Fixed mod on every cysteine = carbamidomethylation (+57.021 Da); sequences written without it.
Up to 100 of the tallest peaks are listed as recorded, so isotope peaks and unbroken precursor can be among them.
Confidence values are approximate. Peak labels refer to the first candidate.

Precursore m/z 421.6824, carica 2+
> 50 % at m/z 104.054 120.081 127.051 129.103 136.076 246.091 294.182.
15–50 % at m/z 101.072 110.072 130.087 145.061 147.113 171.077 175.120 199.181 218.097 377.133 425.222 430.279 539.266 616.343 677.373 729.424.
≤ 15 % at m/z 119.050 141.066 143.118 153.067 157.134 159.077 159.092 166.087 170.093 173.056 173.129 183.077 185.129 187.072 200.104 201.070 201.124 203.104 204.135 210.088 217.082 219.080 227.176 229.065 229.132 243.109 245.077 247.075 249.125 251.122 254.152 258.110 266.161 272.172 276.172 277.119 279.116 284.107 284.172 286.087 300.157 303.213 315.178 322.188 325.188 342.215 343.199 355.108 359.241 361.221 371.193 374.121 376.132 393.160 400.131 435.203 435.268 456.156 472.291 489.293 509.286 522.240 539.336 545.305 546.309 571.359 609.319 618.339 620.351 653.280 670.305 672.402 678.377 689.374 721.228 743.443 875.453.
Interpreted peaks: 104.054 is imm(M); 120.081 is imm(F); 129.103 is y(1)-H2O; 130.087 is y(1)-NH3; 145.061 is a(2); 147.113 is y(1); 173.056 is b(2); 276.172 is y(2)-H2O; 286.087 is b(3)-H2O; 294.182 is y(2); 377.133 is int MNM; 393.160 is int NMF; 400.131 is b(4)-H2O; 425.222 is y(3); 522.240 is y(4)-NH3; 539.266 is y(4); 653.280 is y(5)-NH3; 670.305 is y(5)
Top hit: GDMNMFK
Probability: 99%
Bonds covered: 5 of 6; Protein match: P83100 family protein (HMPREF9195_00864, A0AA87NV34); Protein positions: 144-150; Precursor neutral mass: 841.350 Da; Residues whose order the peaks leave open: G1-D2
Likely also present: GEAQWAEWKR, charge 3, m/z 420.88; its peaks: 175.120 is y(1); 187.072 is b(2); 258.110 is b(3); 303.213 is y(2); 489.293 is y(3); 618.339 is y(4); 689.374 is y(5); 875.453 is y(6)

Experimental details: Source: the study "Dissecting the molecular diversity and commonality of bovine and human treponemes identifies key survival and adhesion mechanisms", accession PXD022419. Experimental condition: material: cell pellet. Proteins were subjected to digestion with trypsin. The instrument in this experiment was Q Exactive.